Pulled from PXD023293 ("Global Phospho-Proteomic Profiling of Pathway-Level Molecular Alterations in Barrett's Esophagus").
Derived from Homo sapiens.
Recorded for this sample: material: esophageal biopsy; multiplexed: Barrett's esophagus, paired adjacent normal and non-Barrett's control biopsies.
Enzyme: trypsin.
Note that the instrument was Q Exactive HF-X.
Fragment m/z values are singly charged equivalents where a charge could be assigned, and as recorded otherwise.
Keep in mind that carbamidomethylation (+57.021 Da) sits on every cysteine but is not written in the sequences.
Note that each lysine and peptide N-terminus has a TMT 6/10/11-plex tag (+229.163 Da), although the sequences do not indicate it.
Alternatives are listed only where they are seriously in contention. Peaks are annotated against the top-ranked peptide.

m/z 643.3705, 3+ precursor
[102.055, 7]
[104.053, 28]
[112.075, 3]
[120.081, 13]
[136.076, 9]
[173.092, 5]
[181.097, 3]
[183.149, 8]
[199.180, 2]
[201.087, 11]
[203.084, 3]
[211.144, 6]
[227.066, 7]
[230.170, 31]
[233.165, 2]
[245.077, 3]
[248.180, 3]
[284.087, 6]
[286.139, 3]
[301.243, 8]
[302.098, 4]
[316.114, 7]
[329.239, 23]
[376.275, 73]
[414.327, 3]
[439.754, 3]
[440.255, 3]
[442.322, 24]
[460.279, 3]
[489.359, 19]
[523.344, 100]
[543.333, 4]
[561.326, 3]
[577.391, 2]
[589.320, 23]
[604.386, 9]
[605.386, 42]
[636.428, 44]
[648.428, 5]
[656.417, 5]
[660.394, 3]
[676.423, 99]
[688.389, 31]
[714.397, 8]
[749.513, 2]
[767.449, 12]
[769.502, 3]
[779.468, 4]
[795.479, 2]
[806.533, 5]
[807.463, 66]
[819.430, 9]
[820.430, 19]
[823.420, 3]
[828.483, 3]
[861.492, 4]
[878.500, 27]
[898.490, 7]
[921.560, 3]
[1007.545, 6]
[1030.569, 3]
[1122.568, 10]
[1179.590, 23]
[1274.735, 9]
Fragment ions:
- y1, 376.275
- y2, 523.344
- y3, 636.428
- y4, 749.513
- y5, 806.533
- y6, 921.560
- y8^2, 561.326
- b1, 329.239
- b2, 442.322
- b3, 605.386
- b4, 676.423
- b5, 807.463
- b6, 878.500
- b7, 1007.545
- b8, 1122.568
- b9, 1179.590
- a1, 301.243
- a2, 414.327
- a3, 577.391
- a4, 648.428
- a5, 779.468
- AE-CO internal, 173.092
- AE internal, 201.087
- AM internal, 203.084
- ED-H2O internal, 227.066
- ED internal, 245.077
- EDG-H2O internal, 284.087
- DGL internal, 286.139
- EDG internal, 302.098
- AED internal, 316.114
- E immonium, 102.055
- M immonium, 104.053
- F immonium, 120.081
- Y immonium, 136.076
- cleaved tag, 230.170
Match: VIYAMAEDGLLFK, 99%
Calculated monoisotopic mass: 1927.0895 Da | Precursor mass error: +0.1 ppm | Matched intensity: 77% | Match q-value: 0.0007